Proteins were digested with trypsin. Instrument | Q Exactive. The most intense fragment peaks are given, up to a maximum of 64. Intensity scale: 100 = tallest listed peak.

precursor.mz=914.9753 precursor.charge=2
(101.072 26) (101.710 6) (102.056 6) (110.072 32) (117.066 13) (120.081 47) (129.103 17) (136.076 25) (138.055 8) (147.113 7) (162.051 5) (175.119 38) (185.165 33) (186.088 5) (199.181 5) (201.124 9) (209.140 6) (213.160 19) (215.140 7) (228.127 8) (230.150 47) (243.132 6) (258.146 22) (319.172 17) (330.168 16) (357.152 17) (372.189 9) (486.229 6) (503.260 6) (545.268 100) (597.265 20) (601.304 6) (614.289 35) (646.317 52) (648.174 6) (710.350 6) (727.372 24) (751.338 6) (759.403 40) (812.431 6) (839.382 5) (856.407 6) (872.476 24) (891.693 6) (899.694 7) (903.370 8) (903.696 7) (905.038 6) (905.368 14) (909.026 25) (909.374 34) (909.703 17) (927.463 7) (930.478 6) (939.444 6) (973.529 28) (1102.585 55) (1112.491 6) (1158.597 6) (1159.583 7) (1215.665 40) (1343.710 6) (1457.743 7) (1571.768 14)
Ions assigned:
* 175.12 = y1
* 319.17 = y3
* 545.27 = y5
* 646.32 = y6
* 759.40 = y7
* 872.48 = y8
* 973.53 = y9
* 1102.59 = y10
* 1215.67 = y11
* 1343.71 = y12
* 1457.74 = y13
* 258.15 = b2
* 372.19 = b3
* 486.23 = b4
* 614.29 = b5
* 727.37 = b6
* 856.41 = b7
* 597.27 = b5-NH3
* 710.35 = b6-NH3
* 839.38 = b7-NH3
* 939.44 = b8-H2O
* 117.07 = a1
* 230.15 = a2
* 215.14 = TL internal
* 243.13 = IE internal
* 357.15 = NNQ internal
* 101.07 = imm Q
* 102.06 = imm E
Putative peptide: [Carbamidomethyl]-SLNNQIETLLTPEGSR
Reliability: 0.55
Precursor neutral mass: 1827.936 Da